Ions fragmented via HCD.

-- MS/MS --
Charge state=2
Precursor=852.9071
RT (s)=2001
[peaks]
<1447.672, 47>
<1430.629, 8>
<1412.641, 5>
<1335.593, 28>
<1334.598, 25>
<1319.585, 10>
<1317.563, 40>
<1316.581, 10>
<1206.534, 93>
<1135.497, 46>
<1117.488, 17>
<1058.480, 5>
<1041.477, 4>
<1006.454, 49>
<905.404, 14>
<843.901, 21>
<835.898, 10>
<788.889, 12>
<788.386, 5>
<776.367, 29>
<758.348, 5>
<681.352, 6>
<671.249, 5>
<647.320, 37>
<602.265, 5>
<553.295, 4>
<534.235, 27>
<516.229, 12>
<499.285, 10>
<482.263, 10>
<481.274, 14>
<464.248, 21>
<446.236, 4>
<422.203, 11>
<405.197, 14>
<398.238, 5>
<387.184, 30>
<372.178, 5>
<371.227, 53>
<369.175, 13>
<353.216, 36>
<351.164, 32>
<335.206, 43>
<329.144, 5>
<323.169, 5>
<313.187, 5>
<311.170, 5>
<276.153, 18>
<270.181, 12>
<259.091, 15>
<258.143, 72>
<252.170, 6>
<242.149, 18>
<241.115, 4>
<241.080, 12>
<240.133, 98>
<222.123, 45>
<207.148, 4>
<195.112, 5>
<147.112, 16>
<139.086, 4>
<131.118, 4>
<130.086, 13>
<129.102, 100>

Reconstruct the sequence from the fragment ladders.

The neutral mass of the precursor (m/z 852.9071, 2+) is 1703.800 Da.

Reading the y ions from the C-terminus, with water plus a proton (19.018) as the start:
y1 147.112: +128.094 = K
y2 276.153: +129.041 = E
y3 405.197: +129.044 = E
y4 534.235: +129.038 = E
y5 647.320: +113.085 = L/I
y6 776.367: +129.047 = E
y7 905.404: +129.037 = E
y8 1006.454: +101.050 = T
y9 1135.497: +129.043 = E
y10 1206.534: +71.037 = A
y11 1334.598: +128.064 = Q
y12 1447.672: +113.074 = L/I
MH+ exceeds the last y ion by 257.13, corresponding to possibly A + W, or E + K, or R + T

Take a proton (1.007) as the start and read the b series from the N-terminus:
b2 258.143: +257.136 = possibly A + W, or E + K, or R + T
b3 371.227: +113.084 = L/I
b4 499.285: +128.058 = Q

The steps fix <257.136>LQAETEELEEEK, where a mass stands for residues that they leave open. L stands for leucine or isoleucine, which have the same mass.

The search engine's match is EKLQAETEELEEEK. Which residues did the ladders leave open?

- EK: calculated 257.138, observed 257.136
The peptide's calculated mass is 1703.810 Da.

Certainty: confident
Peak labels:
y1-18	129.102
y1-17	130.086
y1	147.112
b2-18	240.133
int(EE-18)	241.080
b2-17	241.115
int(LQ)	242.149
b2	258.143
int(EE)	259.091
y2	276.153
int(LQA)	313.187
int(QAE)	329.144
b3-18	353.216
b3	371.227
y3-18	387.184
y3	405.197
b4-18	481.274
b4-17	482.263
b4	499.285
y4-18	516.229
y4	534.235
b5-17	553.295
y5	647.320
b6-18	681.352
y6-18	758.348
y6	776.367
y13^2	788.386
precursor-18^2	843.901
y7	905.404
y8	1006.454
b9-17	1041.477
y9-18	1117.488
y9	1135.497
y10	1206.534
y11-18	1316.581
y11-17	1317.563
y11	1334.598
y11 M+1	1335.593
b12-17	1412.641
y12-17	1430.629
y12	1447.672